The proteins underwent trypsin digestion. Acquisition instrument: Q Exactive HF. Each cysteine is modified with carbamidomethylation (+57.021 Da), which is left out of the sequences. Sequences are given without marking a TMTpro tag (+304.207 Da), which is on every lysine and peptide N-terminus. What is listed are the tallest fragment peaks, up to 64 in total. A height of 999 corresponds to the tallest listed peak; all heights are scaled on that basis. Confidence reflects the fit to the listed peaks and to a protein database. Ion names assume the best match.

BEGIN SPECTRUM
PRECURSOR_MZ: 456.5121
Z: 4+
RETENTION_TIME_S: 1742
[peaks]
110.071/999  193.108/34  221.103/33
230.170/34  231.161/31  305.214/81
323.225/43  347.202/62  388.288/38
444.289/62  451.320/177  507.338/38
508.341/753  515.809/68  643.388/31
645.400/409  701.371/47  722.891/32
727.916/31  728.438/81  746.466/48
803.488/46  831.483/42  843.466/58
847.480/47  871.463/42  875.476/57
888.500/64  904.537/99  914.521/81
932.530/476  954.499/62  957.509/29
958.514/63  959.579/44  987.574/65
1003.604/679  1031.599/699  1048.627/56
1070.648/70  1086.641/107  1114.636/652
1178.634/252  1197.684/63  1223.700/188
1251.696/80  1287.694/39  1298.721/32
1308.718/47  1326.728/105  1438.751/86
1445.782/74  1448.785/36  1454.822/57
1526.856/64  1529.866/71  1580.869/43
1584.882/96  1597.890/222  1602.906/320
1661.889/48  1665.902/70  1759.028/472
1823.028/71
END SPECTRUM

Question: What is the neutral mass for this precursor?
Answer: Computed: 1822.019 Da. Method: (m/z − 1.00728) × 4.

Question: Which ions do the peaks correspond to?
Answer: 451.320 y1 | 508.341 y2 | 645.400 y3 | 231.161 b1(2+) | 831.483 b4 | 932.530 b5 | 1031.599 b6 | 1178.634 b7 | 728.438 y4-64 | 1298.721 y9-64 | 701.371 b3-17 | 914.521 b5-18 | 1114.636 b7-64 | 1251.696 b8-64 | 1308.718 b9-64 | 803.488 a4 | 904.537 a5 | 1003.604 a6 | 1823.028 p | 110.071 imm H | 305.214 cleaved tag

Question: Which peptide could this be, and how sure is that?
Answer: RPCLTVM[Oxidation]HGK
Assignment confidence: almost certain

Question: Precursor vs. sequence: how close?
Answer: Referenced to the computed m/z of 456.5123, the error is -0.5 ppm.

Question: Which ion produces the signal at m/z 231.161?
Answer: Ion: b1(2+). m/z: 231.161. Corresponds to the first residue (R), charge 2+.